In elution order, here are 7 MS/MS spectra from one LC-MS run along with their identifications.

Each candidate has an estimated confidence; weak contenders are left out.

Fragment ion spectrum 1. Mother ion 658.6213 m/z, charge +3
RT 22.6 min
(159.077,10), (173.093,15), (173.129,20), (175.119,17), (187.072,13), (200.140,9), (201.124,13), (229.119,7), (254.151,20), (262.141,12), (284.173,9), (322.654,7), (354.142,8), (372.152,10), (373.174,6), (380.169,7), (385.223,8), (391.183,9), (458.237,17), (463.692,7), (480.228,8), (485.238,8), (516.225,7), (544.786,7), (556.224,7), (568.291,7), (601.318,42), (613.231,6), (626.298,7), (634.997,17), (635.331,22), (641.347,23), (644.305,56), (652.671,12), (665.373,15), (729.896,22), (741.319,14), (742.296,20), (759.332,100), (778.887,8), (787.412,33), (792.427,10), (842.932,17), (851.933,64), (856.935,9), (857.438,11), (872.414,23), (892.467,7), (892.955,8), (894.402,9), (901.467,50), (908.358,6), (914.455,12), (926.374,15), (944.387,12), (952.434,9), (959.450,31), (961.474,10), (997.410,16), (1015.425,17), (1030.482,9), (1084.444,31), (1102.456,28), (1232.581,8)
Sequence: ADGTC[+58.0055]HVTTASLDGESSHK
Chance of being right: 90%
Ions assigned:
ion	m/z
y2 +HK	284.173
y4 +SS	458.237
y6 +GE	644.305
y6++	322.654
y7 +D	759.332
y7++	380.169
y8 +L	872.414
y9 +S	959.450
y9++	480.228
y10 +A	1030.482
y12 +TT	1232.581
y17++	894.402
b2 +AD	187.072
b7	742.296
b9 +TT	944.387
b10 +A	1015.425
b11 +S	1102.456
y6-H2O	626.298
y7-H2O	741.319
b9-H2O	926.374
b9-H2O++	463.692
b10-H2O	997.410
b11-H2O	1084.444
a2	159.077
int TA	173.093
int VT-CO	173.129
int VT	201.124
int LD	229.119
int SLDG	373.174

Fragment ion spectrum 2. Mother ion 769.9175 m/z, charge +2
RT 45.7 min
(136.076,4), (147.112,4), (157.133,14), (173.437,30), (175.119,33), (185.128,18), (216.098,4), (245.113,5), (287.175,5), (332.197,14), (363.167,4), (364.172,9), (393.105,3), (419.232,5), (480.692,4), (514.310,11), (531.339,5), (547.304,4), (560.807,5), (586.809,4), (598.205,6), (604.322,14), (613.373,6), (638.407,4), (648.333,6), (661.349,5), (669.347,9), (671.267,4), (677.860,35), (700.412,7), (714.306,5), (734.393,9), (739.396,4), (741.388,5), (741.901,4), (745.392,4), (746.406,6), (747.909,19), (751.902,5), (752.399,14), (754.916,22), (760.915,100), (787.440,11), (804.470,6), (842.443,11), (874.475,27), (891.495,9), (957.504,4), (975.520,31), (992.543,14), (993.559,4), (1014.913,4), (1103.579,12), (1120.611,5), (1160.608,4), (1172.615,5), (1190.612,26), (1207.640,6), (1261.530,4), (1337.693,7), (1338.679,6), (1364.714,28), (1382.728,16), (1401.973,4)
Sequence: ALFSQTSSSVSLRR
Chance of being right: 99%
PTMs: none
Ions assigned:
ion	m/z
y1 +R	175.119
y4 +SLR	531.339
y7 +SSV	804.470
y8 +S	891.495
y9 +T	992.543
y10 +Q	1120.611
y10++	560.807
y11 +S	1207.640
y11++	604.322
y12++ +F	677.860
y13++ +L	734.393
b2 +AL	185.128
b3 +F	332.197
b4 +S	419.232
b6 +QT	648.333
b13	1364.714
y4-NH3	514.310
y5-NH3	613.373
y6-NH3	700.412
y7-NH3	787.440
y8-NH3	874.475
y9-NH3	975.520
y10-NH3	1103.579
y12-NH3	1337.693
y12-NH3++	669.347
b12-H2O	1190.612
a2	157.133
prec-H2O++	760.915
int SQ	216.098
int FSQ	363.167
y9 isotope	993.559
y12-NH3 isotope	1338.679

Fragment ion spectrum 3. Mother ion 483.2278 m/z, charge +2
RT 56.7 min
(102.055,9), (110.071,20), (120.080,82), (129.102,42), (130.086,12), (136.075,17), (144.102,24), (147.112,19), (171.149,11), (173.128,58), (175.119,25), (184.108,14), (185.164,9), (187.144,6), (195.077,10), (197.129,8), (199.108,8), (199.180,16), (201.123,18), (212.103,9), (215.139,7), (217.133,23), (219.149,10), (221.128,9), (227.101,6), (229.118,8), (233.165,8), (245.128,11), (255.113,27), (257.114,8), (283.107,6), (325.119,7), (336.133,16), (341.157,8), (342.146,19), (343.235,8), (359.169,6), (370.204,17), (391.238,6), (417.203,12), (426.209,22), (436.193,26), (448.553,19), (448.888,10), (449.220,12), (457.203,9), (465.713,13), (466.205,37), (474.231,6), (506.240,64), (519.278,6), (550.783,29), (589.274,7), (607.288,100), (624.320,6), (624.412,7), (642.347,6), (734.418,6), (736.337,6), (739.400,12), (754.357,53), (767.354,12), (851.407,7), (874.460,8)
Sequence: NPFTGLC[+58.0055]R
Chance of being right: 90%
Protein: Diacylglycerol lipase-beta (Daglb, Q91WC9)
Ions assigned:
ion	m/z
y1 +R	175.119
y2 +C[+58.0055]	336.133
y3 +L	449.220
y4 +G	506.240
y5 +T	607.288
y6 +F	754.357
y7 +P	851.407
y7++	426.209
b2 +NP	212.103
b3 +F	359.169
y5-H2O	589.274
y6-H2O	736.337
y7-H2O++	417.203
b2-NH3	195.077
b3-H2O	341.157
b3-NH3	342.146
a2	184.108
int PF-CO	217.133
int PF	245.128
immonium F	120.080

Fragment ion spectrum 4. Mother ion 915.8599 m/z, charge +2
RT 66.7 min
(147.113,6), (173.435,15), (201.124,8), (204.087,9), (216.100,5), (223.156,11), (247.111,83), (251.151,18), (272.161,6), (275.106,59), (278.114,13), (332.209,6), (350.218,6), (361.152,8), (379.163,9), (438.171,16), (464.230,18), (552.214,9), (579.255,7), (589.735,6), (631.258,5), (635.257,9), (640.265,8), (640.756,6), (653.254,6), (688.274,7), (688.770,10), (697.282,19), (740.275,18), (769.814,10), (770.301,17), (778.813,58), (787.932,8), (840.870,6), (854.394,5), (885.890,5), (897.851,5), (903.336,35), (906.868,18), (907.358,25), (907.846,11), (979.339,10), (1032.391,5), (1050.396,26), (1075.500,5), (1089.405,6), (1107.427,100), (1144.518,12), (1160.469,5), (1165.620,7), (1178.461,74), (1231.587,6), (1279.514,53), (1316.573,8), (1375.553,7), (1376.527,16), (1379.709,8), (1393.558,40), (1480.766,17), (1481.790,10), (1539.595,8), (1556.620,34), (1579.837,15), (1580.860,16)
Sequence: C[+58.0055]IYNTAGFYC[+58.0055]DRC[+58.0055]K
Chance of being right: 90%
Protein: Laminin subunit gamma-1 (Lamc1, P02468)
Ions assigned:
ion	m/z
y1 +K	147.113
y3 +RC[+58.0055]	464.230
y4 +D	579.255
y5 +C[+58.0055]	740.275
y6 +Y	903.336
y7 +F	1050.396
y8 +G	1107.427
y9 +A	1178.461
y9++	589.735
y10 +T	1279.514
y10++	640.265
y11 +N	1393.558
y11++	697.282
y12 +Y	1556.620
y12++	778.813
b2 +C[+58.0055]I	275.106
b3 +Y	438.171
b4 +N	552.214
y7-H2O	1032.391
y10-H2O++	631.258
y11-H2O	1375.553
y11-NH3	1376.527
y11-H2O++	688.274
y11-NH3++	688.770
y12-NH3	1539.595
y12-H2O++	769.814
y12-NH3++	770.301
b5-H2O	635.257
a2	247.111
prec-NH3++	907.358
int NT	216.100
int YN	278.114
int YNT-H2O	361.152
int YNT	379.163
y10++ isotope	640.756
prec-NH3++ isotope	907.846
Likely co-fragmented peptide: HLVTLTGSTFTFSYKK [z=2] - b2 251.151, b3 350.218, y12 1379.709, y13 1480.766, y14 1579.837

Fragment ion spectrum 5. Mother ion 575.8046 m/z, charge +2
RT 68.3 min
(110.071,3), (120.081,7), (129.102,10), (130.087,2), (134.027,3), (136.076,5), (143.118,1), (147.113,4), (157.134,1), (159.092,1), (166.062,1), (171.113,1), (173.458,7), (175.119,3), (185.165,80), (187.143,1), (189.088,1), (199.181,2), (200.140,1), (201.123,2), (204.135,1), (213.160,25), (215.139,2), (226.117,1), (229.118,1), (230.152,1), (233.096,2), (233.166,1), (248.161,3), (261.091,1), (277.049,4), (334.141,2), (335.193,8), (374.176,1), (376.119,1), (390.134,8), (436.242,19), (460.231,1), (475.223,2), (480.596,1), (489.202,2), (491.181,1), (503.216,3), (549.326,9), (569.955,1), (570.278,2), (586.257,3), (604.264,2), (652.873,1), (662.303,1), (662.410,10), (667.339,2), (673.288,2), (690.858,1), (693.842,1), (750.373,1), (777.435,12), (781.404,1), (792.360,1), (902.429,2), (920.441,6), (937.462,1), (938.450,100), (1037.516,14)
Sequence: LVC[+58.0055]DLITSTK
Chance of being right: 90%
Protein: Inositol 1,4,5-trisphosphate-gated calcium channel ITPR3 (Itpr3, P70227)
Ions assigned:
ion	m/z
y1 +K	147.113
y2 +T	248.161
y3 +S	335.193
y4 +T	436.242
y5 +I	549.326
y6 +L	662.410
y7 +D	777.435
y8 +C[+58.0055]	938.450
y9 +V	1037.516
b2 +LV	213.160
b3 +C[+58.0055]	374.176
b4 +D	489.202
y1-H2O	129.102
y1-NH3	130.087
y2-H2O	230.152
y8-H2O	920.441
a2	185.165
int IT-CO	187.143
int TS	189.088
int DL-CO	201.123
int IT	215.139
int DL	229.118
int VC[+58.0055]-CO	233.096
int VC[+58.0055]	261.091
int C[+58.0055]D	277.049
int VC[+58.0055]D	376.119
int C[+58.0055]DL	390.134
int C[+58.0055]DLI	503.216

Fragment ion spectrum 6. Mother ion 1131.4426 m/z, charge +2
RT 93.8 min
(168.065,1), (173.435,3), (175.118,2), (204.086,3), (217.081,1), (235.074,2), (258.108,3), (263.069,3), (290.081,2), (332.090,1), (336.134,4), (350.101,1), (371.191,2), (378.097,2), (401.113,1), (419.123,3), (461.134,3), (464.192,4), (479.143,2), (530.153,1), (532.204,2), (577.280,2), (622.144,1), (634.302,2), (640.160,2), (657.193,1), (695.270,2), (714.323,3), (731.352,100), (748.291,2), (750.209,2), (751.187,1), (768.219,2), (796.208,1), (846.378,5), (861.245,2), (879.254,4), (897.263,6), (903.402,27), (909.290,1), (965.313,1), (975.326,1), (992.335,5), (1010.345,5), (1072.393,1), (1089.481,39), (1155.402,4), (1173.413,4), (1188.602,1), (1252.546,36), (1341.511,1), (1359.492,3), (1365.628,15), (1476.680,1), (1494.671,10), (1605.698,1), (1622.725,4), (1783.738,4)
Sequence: TC[+58.0055]SEC[+58.0055]QELYWGDPGLQC[+58.0055]R
Chance of being right: 90%
Protein: Laminin subunit beta-2 (Lamb2, Q61292)
Ions assigned:
ion	m/z
y1 +R	175.118
y2 +C[+58.0055]	336.134
y3 +Q	464.192
y4 +L	577.280
y5 +G	634.302
y6 +P	731.352
y7 +D	846.378
y8 +G	903.402
y9 +W	1089.481
y10 +Y	1252.546
y11 +L	1365.628
y12 +E	1494.671
y13 +Q	1622.725
y14 +C[+58.0055]	1783.738
b2 +TC[+58.0055]	263.069
b3 +S	350.101
b4 +E	479.143
b5 +C[+58.0055]	640.160
b6 +Q	768.219
b7 +E	897.263
b8 +L	1010.345
b9 +Y	1173.413
b10 +W	1359.492
y6-NH3	714.323
y13-NH3	1605.698
b3-H2O	332.090
b4-H2O	461.134
b5-H2O	622.144
b6-H2O	750.209
b6-NH3	751.187
b7-H2O	879.254
b8-H2O	992.335
b9-H2O	1155.402
a2	235.074
int SE	217.081
int QE	258.108
int C[+58.0055]Q	290.081
int QEL	371.191
int C[+58.0055]SE	378.097
int EC[+58.0055]Q-H2O	401.113
int EC[+58.0055]Q	419.123
int C[+58.0055]QEL	532.204

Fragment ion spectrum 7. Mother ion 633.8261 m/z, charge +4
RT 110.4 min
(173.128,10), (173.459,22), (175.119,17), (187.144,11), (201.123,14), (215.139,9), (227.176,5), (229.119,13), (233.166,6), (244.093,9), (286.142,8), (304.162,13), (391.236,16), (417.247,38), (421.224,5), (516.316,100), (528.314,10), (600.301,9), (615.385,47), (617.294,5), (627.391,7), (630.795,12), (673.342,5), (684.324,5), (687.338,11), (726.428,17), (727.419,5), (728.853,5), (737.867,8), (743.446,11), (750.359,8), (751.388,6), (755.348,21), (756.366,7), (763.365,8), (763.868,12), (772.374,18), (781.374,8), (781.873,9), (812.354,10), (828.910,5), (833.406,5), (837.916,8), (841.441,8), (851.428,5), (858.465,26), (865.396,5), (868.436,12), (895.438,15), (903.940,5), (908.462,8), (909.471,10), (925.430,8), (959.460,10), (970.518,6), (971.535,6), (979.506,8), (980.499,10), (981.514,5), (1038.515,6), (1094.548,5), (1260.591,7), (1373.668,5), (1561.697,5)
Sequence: DKNELKEIC[+58.0055]ELTSIDQVVLER
Chance of being right: 90%
Protein: Unconventional myosin-Ib (Myo1b, P46735)
Ions assigned:
ion	m/z
y1 +R	175.119
y2 +E	304.162
y3 +L	417.247
y4 +V	516.316
y5 +V	615.385
y6 +Q	743.446
y7 +D	858.465
y8 +I	971.535
b5	600.301
b8 +KEI	970.518
b10 +C[+58.0055]E	1260.591
b10++	630.795
b11 +L	1373.668
b11++	687.338
b12++ +T	737.867
b13++ +S	781.374
b14++ +I	837.916
b15++ +D	895.438
b16++ +Q	959.460
y6-NH3	726.428
y7-NH3	841.441
y7-NH3++	421.224
b12-H2O++	728.853
b13-H2O++	772.374
b14-H2O++	828.910
int SI-CO	173.128
int LT-CO	187.144
int SI	201.123
int LT	215.139
int ID	229.119
int NE	244.093
y6-NH3 isotope	727.419
b13++ isotope	781.873

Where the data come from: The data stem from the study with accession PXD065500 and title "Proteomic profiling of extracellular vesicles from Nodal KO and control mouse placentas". Sample: Mus musculus. Sample conditions: material: placental extracellular vesicles; time: embryonic day 10.5; extract: size exclusion chromatography EVs, gel band. Digestion of the proteins employed trypsin. Instrument = Orbitrap Fusion.